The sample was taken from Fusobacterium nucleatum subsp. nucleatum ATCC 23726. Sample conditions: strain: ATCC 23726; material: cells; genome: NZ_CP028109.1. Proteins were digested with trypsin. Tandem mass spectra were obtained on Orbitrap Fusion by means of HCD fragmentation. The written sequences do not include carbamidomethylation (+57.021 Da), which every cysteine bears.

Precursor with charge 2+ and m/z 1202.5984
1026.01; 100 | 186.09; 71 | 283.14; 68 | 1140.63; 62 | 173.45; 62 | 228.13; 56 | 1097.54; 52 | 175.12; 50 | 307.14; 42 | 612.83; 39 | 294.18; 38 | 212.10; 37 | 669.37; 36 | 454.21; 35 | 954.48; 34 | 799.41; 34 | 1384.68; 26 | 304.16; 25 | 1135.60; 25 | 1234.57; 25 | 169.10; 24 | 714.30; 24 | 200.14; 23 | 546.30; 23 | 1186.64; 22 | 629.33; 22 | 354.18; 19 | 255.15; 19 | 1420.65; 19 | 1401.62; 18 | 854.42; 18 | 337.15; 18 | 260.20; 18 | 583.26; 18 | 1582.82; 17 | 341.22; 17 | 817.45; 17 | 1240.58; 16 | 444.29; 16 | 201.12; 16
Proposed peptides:
  ANPAPPVGPALGQHGVNIMEFCK, good, 90%
Molecular formula: C106H166N30O30S2
Precursor error: -0.2 ppm
Backbone bonds with an ion: 8 of 22
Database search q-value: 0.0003
Protein: Large ribosomal subunit protein uL11 (rplK, Q8RHI2)
Residues: 18-40
Protein's organism: Fusobacterium nucleatum
Precursor neutral mass: 2403.182 Da
Identified fragments: 307.14: y2, 454.21: y3, 583.26: y4, 714.30: y5, 1234.57: y10, 1026.01: y19++, 186.09: b2, 283.14: b3, 354.18: b4, 337.15: b4-NH3, 255.15: a3, 294.18: int. PPV